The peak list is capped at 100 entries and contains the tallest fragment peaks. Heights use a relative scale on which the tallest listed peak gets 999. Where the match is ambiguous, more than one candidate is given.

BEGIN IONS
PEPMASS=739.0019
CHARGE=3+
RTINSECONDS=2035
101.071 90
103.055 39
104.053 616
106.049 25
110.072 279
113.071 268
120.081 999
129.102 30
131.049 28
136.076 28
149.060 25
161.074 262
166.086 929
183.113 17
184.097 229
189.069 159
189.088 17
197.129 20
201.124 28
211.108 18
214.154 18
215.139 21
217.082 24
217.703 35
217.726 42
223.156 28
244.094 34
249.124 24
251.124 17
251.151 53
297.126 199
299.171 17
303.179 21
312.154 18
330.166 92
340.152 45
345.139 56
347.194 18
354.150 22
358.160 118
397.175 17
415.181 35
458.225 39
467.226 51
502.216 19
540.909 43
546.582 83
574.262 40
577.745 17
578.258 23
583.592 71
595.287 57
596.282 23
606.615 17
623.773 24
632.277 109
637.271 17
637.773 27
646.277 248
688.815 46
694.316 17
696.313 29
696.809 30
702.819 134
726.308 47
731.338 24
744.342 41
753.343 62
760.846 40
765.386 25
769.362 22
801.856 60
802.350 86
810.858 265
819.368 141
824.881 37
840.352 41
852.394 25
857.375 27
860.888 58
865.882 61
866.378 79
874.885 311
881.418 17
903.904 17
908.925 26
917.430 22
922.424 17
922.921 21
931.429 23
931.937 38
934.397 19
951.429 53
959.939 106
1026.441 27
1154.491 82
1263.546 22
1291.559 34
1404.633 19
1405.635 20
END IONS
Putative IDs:
#1 K(+100.02)EGSSHNWQHITDQIGMF | very likely
Chemical formula: C96H139N27O32S | Calculated mass: 2213.9800 Da | Precursor mass error: +1.7 ppm | Bonds covered: 15 of 17 | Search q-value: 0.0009 | Protein's organism: Mus musculus | Measured neutral mass: 2213.984 Da | Order not shown by the fragments: K1-E2, S5-H6
Explained peaks: imm(Q) 101.071; imm(M) 104.053; imm(H) 110.072; imm(F) 120.081; int(GM-CO) 161.074; y1+ 166.086; int(GM) 189.069; int(TD-CO) 189.088; int(IT-H2O) 197.129; a1+ 201.124; int(IT) 215.139; int(TD) 217.082; int(HI-CO) 223.156; int(DQ) 244.094; int(HI) 251.151; y2+ 297.126; int(QIG) 299.171; a2+ 330.166; b2-H2O+ 340.152; int(TDQ) 345.139; y3+ 354.150; b2+ 358.160; b3-H2O+ 397.175; b3+ 415.181; int(ITDQ) 458.225; y4+ 467.226; b4+ 502.216; b9++ 577.745; y5-NH3+ 578.258; y5+ 595.287; b10-H2O++ 637.271; b10-NH3++ 637.773; b10++ 646.277; b11-NH3++ 694.316; b11++ 702.819; b6+ 726.308; b12-H2O++ 744.342; b12++ 753.343; b13-H2O++ 801.856; b13-NH3++ 802.350; b13++ 810.858; b7+ 840.352; b14-H2O++ 865.882; b14-NH3++ 866.378; b14++ 874.885; b15-H2O++ 922.424; b15-NH3++ 922.921; b15++ 931.429; b15++ 13C 931.937; b16-NH3++ 951.429; b16++ 959.939; b8+ 1026.441; b9+ 1154.491; a10+ 1263.546; b10+ 1291.559; b11+ 1404.633; b11+ 13C 1405.635

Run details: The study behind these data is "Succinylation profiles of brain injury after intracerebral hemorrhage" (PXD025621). The sample originates from Mus musculus. Sample details: strain: C57BL/6; material: brain tissue; treatment: sham (saline injection); time: 3 days after surgery; extract: succinyllysine-enriched peptides. The proteins underwent trypsin digestion. Fragmentation: HCD; instrument: Q Exactive HF.